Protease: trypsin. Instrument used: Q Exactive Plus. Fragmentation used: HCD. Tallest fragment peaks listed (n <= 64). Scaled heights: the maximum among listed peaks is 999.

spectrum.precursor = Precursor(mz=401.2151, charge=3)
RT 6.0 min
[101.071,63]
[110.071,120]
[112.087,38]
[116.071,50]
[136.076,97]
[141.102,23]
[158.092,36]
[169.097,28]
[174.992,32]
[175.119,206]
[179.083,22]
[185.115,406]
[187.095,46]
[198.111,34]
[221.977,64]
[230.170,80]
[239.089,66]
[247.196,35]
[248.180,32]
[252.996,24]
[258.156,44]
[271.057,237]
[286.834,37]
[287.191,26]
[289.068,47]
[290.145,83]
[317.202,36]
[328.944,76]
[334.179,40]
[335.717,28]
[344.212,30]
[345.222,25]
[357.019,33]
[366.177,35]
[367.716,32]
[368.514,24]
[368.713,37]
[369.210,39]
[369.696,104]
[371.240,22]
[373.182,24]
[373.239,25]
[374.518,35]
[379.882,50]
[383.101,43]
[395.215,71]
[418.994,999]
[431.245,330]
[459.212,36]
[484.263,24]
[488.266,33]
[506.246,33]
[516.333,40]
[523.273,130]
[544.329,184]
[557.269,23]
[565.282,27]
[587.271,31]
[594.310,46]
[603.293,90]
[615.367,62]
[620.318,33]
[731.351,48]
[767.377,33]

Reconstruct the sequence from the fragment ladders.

For precursor m/z 401.2151 and charge 3+: neutral mass 1200.623 Da.

The y series goes from the C-terminus, and its starting value is water plus a proton (19.018):
y1 175.119: +156.101 = R
y3 459.212: +284.093 = a gap consistent with H + M(+15.99)
y4 587.271: +128.059 = Q
Step from the final y ion to the whole peptide (MH+): 614.36 = an unread stretch

b series | from N-terminus | start H+ (1.007):
b1 317.202: +316.195 = S with the terminal +229.16
b2 431.245: +114.043 = N
b3 544.329: +113.084 = L/I
b4 615.367: +71.038 = A

The steps fix (tmt)-SNLAQ(284.093 Da)R, where a mass stands for residues that they leave open. Any L could be I.

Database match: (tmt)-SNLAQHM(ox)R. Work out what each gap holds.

HM(ox) accounts for the 284.093 gap (calc. 284.094).
The peptide's calculated mass is 1200.624 Da.

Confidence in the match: 99%
Peak labels: 101.071 Imm-Q, 110.071 Imm-H, 112.087 Imm-R-NH3, 158.092 y1-NH3, 175.119 y1, 230.170 whole tag, 258.156 y2-CH4SO, 317.202 b1, 379.882 parent-CH4SO^3, 395.215 parent-H2O^3, 431.245 b2, 459.212 y3, 516.333 a3, 523.273 y4-CH4SO, 544.329 b3, 587.271 y4, 594.310 y5-CH4SO, 615.367 b4